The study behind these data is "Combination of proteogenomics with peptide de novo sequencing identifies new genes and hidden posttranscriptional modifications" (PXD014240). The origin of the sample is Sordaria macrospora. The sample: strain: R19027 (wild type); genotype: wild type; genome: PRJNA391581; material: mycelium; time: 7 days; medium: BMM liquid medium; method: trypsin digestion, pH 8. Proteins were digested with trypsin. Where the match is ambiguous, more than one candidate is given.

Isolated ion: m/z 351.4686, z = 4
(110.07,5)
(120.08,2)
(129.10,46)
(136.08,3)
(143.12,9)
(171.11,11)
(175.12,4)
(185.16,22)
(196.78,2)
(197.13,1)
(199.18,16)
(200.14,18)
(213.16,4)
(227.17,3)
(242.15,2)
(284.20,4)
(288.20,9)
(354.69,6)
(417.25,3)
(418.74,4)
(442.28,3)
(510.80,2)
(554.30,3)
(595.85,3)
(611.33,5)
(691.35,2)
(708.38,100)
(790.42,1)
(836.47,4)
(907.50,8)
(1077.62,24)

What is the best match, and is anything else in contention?
VILGLAKPGHELR
Certainty: very strong, 99%
Could also be: none in contention

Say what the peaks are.
110.07  imm H
143.12  int LG-28
171.11  int LG
175.12  y1
185.16  a2
199.18  int IL-28
200.14  int AK
213.16  b2
227.17  int IL
242.15  int GLA
284.20  int ILG
288.20  y2
354.69  y6^2
417.25  y3
418.74  y7^2
510.80  y9^2
554.30  y4
595.85  y11^2
611.33  y5
691.35  y6-17
708.38  y6
836.47  y7
907.50  y8
1077.62  y10

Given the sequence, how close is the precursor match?
The expected m/z is 351.4687, making the error -0.2 ppm.

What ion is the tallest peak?
m/z 708.38 is identified as y6, representing the last 6 residues (PGHELR), charge 1+.

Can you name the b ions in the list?
b2.

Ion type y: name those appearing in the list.
y1, y2, y3, y4, y5, y6, y7, y8, y9, y10 and y11.